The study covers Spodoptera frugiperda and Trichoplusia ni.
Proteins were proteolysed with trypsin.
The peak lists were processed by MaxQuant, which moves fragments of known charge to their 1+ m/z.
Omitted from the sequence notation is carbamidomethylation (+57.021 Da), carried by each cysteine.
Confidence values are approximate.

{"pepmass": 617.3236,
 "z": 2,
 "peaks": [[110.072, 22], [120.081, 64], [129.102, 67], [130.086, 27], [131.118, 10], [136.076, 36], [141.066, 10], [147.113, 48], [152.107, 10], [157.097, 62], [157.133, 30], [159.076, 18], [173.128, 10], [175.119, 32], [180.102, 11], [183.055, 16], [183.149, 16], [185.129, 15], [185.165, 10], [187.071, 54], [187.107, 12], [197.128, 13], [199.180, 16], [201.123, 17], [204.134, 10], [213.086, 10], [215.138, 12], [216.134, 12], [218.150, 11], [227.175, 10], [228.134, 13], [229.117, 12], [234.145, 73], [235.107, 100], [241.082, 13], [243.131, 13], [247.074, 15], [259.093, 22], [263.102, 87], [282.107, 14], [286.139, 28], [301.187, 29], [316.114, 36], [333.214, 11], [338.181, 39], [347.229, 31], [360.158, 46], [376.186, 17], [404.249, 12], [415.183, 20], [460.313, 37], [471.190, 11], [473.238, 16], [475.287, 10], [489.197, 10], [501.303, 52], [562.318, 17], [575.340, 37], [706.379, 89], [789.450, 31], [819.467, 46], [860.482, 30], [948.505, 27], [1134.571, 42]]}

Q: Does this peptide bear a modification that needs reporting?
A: No, there is none to report.

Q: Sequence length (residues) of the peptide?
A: 11 residues in total.

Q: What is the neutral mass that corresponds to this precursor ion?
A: 1232.633 Da, i.e. (m/z − 1.00728) × 2.

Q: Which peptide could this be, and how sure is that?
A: VGEEIMDLLSK (near certain, 99%)

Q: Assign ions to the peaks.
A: {"y(1)": 147.113, "y(2)": 234.145, "y(3)": 347.229, "y(4)": 460.313, "y(5)": 575.340, "y(6)": 706.379, "y(7)": 819.467, "y(8)": 948.505, "y(10)": 1134.571, "b(2)": 157.097, "b(3)": 286.139, "b(4)": 415.183, "y(1)-NH3": 130.086, "y(2)-H2O": 216.134, "a(2)": 129.102, "internal-GEE": 316.114, "internal-IMD": 360.158, "internal-EIMD": 489.197}